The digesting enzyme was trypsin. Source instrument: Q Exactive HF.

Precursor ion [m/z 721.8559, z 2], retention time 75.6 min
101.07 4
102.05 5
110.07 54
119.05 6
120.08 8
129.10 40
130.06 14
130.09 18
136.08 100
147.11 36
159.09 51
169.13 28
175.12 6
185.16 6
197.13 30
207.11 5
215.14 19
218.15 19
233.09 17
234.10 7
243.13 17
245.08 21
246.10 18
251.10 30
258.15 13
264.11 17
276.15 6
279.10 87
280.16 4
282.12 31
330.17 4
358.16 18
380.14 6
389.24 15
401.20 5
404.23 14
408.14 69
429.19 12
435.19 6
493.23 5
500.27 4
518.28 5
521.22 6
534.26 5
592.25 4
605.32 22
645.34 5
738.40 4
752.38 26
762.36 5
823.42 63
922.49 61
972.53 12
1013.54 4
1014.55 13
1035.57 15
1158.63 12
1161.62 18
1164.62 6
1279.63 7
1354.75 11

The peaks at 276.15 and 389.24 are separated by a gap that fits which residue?
Subtraction gives 113.09, which matches the residue mass of leucine or isoleucine (L/I) (113.08).

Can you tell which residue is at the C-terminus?
Lysine, written K.

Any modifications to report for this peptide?
Nope.

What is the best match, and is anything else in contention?
YDEIVAFSEIEK
Certainty: secure
Also possible: -

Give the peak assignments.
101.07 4 unassigned
102.05 5 imm E
110.07 54 unassigned
119.05 6 unassigned
120.08 8 imm F
129.10 40 y1-H2O
130.06 14 unassigned
130.09 18 y1-NH3
136.08 100 imm Y
147.11 36 y1
159.09 51 unassigned
169.13 28 unassigned
175.12 6 unassigned
185.16 6 unassigned
197.13 30 unassigned
207.11 5 unassigned
215.14 19 internal EI-CO
218.15 19 unassigned
233.09 17 unassigned
234.10 7 unassigned
243.13 17 internal EI
245.08 21 internal DE
246.10 18 unassigned
251.10 30 a2
258.15 13 y2-H2O
264.11 17 unassigned
276.15 6 y2
279.10 87 b2
280.16 4 unassigned
282.12 31 unassigned
330.17 4 internal SEI
358.16 18 internal DEI
380.14 6 a3
389.24 15 y3
401.20 5 unassigned
404.23 14 unassigned
408.14 69 b3
429.19 12 unassigned
435.19 6 internal AFSE
493.23 5 a4
500.27 4 y4-H2O
518.28 5 y4
521.22 6 b4
534.26 5 unassigned
592.25 4 unassigned
605.32 22 y5
645.34 5 unassigned
738.40 4 unassigned
752.38 26 y6
762.36 5 unassigned
823.42 63 y7
922.49 61 y8
972.53 12 unassigned
1013.54 4 unassigned
1014.55 13 unassigned
1035.57 15 y9
1158.63 12 unassigned
1161.62 18 unassigned
1164.62 6 y10
1279.63 7 y11
1354.75 11 unassigned

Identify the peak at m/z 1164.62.
Peak at m/z 1164.62, assigned y10: the last 10 residues (EIVAFSEIEK), charge 1+.

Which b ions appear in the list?
b2, b3 and b4.

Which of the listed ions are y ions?
y1, y2, y3, y4, y5, y6, y7, y8, y9, y10 and y11.

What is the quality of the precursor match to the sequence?
Since the calculated m/z is 721.8561, the error works out to -0.3 ppm.